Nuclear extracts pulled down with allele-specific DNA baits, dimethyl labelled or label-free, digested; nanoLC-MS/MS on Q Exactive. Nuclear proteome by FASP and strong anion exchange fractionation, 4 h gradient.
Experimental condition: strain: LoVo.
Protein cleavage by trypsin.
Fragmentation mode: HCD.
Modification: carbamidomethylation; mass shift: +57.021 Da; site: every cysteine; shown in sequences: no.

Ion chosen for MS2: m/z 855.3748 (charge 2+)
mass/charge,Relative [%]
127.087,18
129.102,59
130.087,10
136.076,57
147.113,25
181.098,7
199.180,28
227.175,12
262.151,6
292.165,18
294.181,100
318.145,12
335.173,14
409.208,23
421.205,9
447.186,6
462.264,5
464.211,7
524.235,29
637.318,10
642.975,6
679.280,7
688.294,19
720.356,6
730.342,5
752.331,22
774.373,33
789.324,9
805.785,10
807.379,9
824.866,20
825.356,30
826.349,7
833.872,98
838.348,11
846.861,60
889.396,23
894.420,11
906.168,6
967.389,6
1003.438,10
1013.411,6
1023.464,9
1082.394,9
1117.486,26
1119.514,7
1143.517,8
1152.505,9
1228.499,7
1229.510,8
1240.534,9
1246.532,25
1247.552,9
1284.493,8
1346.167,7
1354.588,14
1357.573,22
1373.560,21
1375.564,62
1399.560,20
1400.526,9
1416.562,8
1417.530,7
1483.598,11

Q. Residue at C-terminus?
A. Lysine (K).

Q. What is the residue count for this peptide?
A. Residues: 13.

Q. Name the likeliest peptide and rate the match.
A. (+43.01)-YKEENNDHLDDFK
Estimated probability: 99%

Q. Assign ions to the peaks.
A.
129.10,y1-H2O
130.09,y1-NH3
136.08,immonium Y
147.11,y1
294.18,y2
318.15,b2-NH3
335.17,b2
409.21,y3
447.19,b3-NH3
464.21,b3
524.24,y4
637.32,y5
679.28,y11-H2O++
688.29,y11++
752.33,y12++
774.37,y6
846.86,parent-NH3++
889.40,y7
1003.44,y8
1117.49,y9
1228.50,y10-H2O
1229.51,y10-NH3
1246.53,y10
1284.49,b10-NH3
1357.57,y11-H2O
1375.56,y11
1399.56,b11-NH3
1416.56,b11

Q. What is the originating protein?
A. Ubiquitin carboxyl-terminal hydrolase 8 (USP8, P40818), residues 893 to 905.

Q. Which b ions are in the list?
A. b2, b3 and b11.

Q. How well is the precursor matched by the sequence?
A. Calculated m/z 855.3737 implies an error of +1.3 ppm.